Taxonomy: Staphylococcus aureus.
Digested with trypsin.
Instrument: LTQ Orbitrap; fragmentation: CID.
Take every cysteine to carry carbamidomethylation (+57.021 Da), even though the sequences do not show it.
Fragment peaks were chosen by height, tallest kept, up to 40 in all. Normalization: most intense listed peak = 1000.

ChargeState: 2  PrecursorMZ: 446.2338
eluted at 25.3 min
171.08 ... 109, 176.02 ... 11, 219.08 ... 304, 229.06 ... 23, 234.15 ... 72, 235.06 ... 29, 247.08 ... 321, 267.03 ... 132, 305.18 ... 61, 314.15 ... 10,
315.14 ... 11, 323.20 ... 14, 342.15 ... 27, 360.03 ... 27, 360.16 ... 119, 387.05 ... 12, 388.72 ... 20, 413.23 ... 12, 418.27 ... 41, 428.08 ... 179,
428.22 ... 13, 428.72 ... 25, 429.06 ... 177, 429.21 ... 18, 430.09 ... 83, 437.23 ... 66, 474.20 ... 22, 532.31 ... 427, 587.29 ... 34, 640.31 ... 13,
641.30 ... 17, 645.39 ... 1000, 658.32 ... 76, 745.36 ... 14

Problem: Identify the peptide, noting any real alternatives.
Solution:
1. DMINIASK (0.99)

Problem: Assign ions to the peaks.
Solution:
- 219.08: a2+
- 229.06: b2-H2O+
- 234.15: y2+
- 247.08: b2+
- 305.18: y3+
- 323.20: y6++
- 342.15: b3-H2O+
- 360.16: b3+
- 388.72: y7++
- 418.27: y4+
- 437.23: precursor-H2O++
- 474.20: b4+
- 532.31: y5+
- 587.29: b5+
- 640.31: b6-H2O+
- 641.30: b6-NH3+
- 645.39: y6+
- 658.32: b6+
- 745.36: b7+

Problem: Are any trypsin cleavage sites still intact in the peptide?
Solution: None were missed.

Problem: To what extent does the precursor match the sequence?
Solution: From the calculated m/z, 446.2339, an error of -0.1 ppm follows.

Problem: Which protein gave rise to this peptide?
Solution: Pyruvate carboxylase (pycA, A0A0H3JRU9), residues 556 to 563.